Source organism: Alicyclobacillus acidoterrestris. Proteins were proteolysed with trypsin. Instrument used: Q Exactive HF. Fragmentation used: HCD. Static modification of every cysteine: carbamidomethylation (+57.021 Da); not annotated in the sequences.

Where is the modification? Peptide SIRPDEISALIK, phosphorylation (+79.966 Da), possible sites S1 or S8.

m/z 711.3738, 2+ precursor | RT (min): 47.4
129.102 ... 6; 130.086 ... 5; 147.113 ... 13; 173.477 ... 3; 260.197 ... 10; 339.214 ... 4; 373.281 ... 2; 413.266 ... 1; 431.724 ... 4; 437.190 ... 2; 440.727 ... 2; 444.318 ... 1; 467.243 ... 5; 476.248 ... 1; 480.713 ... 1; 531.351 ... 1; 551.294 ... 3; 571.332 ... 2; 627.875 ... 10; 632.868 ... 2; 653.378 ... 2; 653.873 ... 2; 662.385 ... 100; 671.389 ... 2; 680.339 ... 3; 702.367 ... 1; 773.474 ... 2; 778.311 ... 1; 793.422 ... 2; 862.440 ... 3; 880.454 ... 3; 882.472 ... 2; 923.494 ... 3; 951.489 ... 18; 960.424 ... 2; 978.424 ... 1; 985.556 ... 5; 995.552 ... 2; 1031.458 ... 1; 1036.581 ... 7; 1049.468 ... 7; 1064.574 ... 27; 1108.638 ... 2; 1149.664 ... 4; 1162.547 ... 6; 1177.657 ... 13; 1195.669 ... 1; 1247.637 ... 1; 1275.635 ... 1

The modified residue is S1: S[+79.9663]IRPDEISALIK. When tested against y11^2+ at 627.875, y7 at 773.474 and y9 at 985.556, the placement at S1 holds and the placement at S8 does not.

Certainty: confident, 99%
Peaks accounted for:
- y1, 147.113
- y2, 260.197
- y3, 373.281
- y4, 444.318
- y5, 531.351
- y7, 773.474
- y9, 985.556
- y10^2+, 571.332
- y11^2+, 627.875
- b3, 437.190
- b6, 778.311
- b8, 978.424
- b9, 1049.468
- b10, 1162.547
- b11, 1275.635
- y1-18, 129.102
- y1-17, 130.086
- b3-98, 339.214
- b5-98, 551.294
- b6-98, 680.339
- b7-98, 793.422
- b8-98, 880.454
- b8-18, 960.424
- b8-98^2+, 440.727
- b8-18^2+, 480.713
- b9-98, 951.489
- b9-18, 1031.458
- b9-98^2+, 476.248
- b10-98, 1064.574
- b11-98, 1177.657
- a11, 1247.637
- p-98^2+, 662.385
- p-18^2+, 702.367